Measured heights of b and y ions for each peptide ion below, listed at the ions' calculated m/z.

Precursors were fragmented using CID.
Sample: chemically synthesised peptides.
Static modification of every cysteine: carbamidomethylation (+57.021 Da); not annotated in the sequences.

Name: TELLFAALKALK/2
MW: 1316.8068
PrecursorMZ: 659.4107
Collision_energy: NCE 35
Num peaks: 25
231.098 29 b2
260.197 3 y2
331.234 13 y3
344.182 36 b3
431.281 6 y8++
457.266 10 b4
459.329 11 y4
487.823 8 y9++
529.816 3 b10++
544.366 71 y10++
572.413 13 y5
586.358 8 b11++
604.334 5 b5
608.887 4 y11++
643.450 29 y6
675.371 2 b6
714.487 53 y7
746.408 7 b7
859.492 11 b8
861.556 100 y8
974.640 41 y9
987.587 2 b9
1058.625 13 b10
1087.724 22 y10
1171.708 20 b11

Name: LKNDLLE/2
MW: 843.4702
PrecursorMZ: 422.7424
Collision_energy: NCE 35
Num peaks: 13
148.060 39 y1
242.186 9 b2
261.145 20 y2
292.674 2 b5++
349.216 11 b6++
356.229 3 b3
366.200 6 y6++
374.229 4 y3
471.256 5 b4
584.340 30 b5
603.298 8 y5
697.424 100 b6
731.393 10 y6

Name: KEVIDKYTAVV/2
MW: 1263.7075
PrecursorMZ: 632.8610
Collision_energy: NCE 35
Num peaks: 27
217.155 5 y2
258.145 8 b2
288.192 2 y3
340.703 2 y6++
357.213 15 b3
389.239 4 y4
398.216 3 y7++
438.745 3 b7++
454.758 6 y8++
470.297 25 b4
489.269 8 b8++
504.292 7 y9++
524.787 14 b9++
552.303 9 y5
568.814 13 y10++
574.322 100 b10++
585.324 30 b5
680.398 9 y6
713.419 11 b6
795.425 16 y7
876.483 14 b7
908.509 11 y8
977.530 8 b8
1007.577 12 y9
1048.567 15 b9
1136.620 18 y10
1147.636 3 b10

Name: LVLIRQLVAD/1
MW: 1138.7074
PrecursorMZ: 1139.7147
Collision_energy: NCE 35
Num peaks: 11
326.244 1 b3
439.328 2 b4
595.429 15 b5
701.394 4 y6
723.488 8 b6
814.478 4 y7
836.572 7 b7
927.562 5 y8
935.640 27 b8
1006.677 100 b9
1026.631 3 y9

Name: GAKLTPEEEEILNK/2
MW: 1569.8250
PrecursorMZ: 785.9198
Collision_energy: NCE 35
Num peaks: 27
257.161 2 b3
261.156 2 y2
370.245 15 b4
374.240 4 y3
471.293 23 b5
487.324 4 y4
550.777 1 y9++
599.304 1 b11++
616.366 3 y5
655.846 1 b12++
697.388 3 b7
712.867 3 b13++
721.891 16 y12++
745.409 4 y6
757.409 3 y13++
826.430 2 b8
874.452 3 y7
955.473 3 b9
1003.494 3 y8
1084.516 5 b10
1100.547 100 y9
1197.600 6 b11
1201.595 52 y10
1310.684 8 b12
1314.679 20 y11
1424.727 5 b13
1442.774 2 y12

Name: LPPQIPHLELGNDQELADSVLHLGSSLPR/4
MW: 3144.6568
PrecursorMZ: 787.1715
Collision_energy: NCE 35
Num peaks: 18
513.293 1 b9++
583.338 2 y11++
616.341 2 y6
676.370 2 y13++
707.703 1 y20+++
729.425 2 y7
732.912 2 y14++
797.433 1 y15++
806.420 2 b22+++
841.431 1 b15++
866.484 5 y8
904.143 2 y25+++
979.568 100 y9
1004.508 4 y19++
1011.531 5 y28+++
1061.050 2 y20++
1125.572 1 y21++
1299.170 3 y24++

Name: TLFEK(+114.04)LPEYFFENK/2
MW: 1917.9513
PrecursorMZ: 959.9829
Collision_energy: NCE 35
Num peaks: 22
362.207 1 b3
390.198 2 y3
491.250 3 b4
537.267 7 y4
684.335 9 y5
714.862 2 y10++
733.388 11 b5
779.383 2 y11++
829.909 3 b12++
846.472 39 b6
847.398 27 y6
852.917 11 y12++
943.525 2 b7
976.441 2 y7
1073.494 100 y8
1186.578 29 y9
1235.631 5 b9
1382.699 4 b10
1428.716 6 y10
1529.767 2 b11
1557.758 2 y11
1658.810 2 b12

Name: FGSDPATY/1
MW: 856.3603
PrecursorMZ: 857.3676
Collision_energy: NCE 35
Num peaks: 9
283.129 6 y2
407.156 8 b4
451.219 66 y4
504.209 3 b5
566.246 3 y5
575.246 31 b6
653.278 2 y6
676.294 100 b7
710.299 1 y7

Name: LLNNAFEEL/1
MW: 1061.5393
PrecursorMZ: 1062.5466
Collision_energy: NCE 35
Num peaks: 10
455.261 4 b4
526.298 34 b5
537.255 4 y4
608.293 3 y5
673.367 31 b6
722.336 14 y6
802.409 38 b7
836.378 14 y7
931.452 100 b8
949.463 10 y8

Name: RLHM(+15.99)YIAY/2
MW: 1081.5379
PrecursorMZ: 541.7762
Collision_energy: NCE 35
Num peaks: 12
182.081 5 y1
253.118 10 y2
277.647 3 b4++
359.179 31 b5++
407.251 5 b3
415.721 50 b6++
451.239 100 b7++
554.287 4 b4
717.350 8 b5
813.360 1 y6
830.434 22 b6
901.471 7 b7

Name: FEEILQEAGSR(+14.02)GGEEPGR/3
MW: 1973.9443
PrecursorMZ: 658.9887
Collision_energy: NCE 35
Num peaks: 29
277.118 13 b2
329.193 5 y3
406.161 13 b3
436.223 4 y8++
458.236 5 y4
479.739 9 y9++
508.249 22 y10++
519.245 10 b4
543.768 14 y11++
587.278 4 y5
608.289 28 y12++
632.329 15 b5
637.822 54 b11++
644.300 12 y6
672.319 45 y13++
694.844 4 b13++
701.321 19 y7
728.861 64 y14++
759.365 7 b14++
760.388 6 b6
785.403 31 y15++
823.886 2 b15++
849.924 100 y16++
871.438 2 y8
889.430 4 b7
900.924 2 b17++
914.445 7 y17++
960.467 5 b8
1017.489 2 b9

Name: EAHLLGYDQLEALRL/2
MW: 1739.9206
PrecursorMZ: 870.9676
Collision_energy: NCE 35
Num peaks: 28
288.203 5 y2
338.146 13 b3
401.287 3 y3
450.217 3 b8++
451.230 15 b4
472.324 12 y4
564.314 26 b5
601.367 11 y5
621.336 7 b6
635.309 2 b11++
670.828 1 b12++
714.451 7 y6
770.928 57 y13++
784.399 11 b7
805.420 33 b14++
806.446 12 y14++
842.509 20 y7
899.426 7 b8
957.536 21 y8
1027.484 3 b9
1120.600 19 y9
1140.568 6 b10
1177.621 100 y10
1269.611 9 b11
1290.705 56 y11
1340.648 4 b12
1403.789 16 y12
1453.732 8 b13

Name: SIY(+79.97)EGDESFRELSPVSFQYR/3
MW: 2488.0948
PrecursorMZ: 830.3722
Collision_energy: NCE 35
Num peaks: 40
338.182 1 y2
444.153 8 b3
448.735 20 y7++
466.241 2 y3
492.251 7 y8++
573.196 5 b4
613.309 9 y4
630.217 2 b5
632.748 5 b10++
691.365 5 y11++
697.269 23 b11++
700.341 22 y5
745.244 8 b6
753.811 23 b12++
764.899 8 y12++
797.327 37 b13++
799.410 13 y6
808.415 21 y13++
845.853 3 b14++
872.936 9 y14++
874.287 2 b7
895.388 6 b15++
896.462 76 y7
930.450 8 y15++
938.904 4 b16++
958.961 21 y16++
961.319 3 b8
983.495 46 y8
1012.438 1 b17++
1023.482 23 y17++
1076.467 3 b18++
1096.579 4 y9
1108.387 3 b9
1144.997 100 y18++
1201.539 2 y19++
1225.621 2 y10
1264.488 1 b10
1393.531 3 b11
1506.615 6 b12
1593.647 5 b13

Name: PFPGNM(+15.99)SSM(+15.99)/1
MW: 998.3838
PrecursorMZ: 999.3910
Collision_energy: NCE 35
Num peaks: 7
513.246 1 b5
601.196 1 y5
660.281 2 b6
747.313 2 b7
755.270 100 y7
834.345 5 b8
902.338 4 y8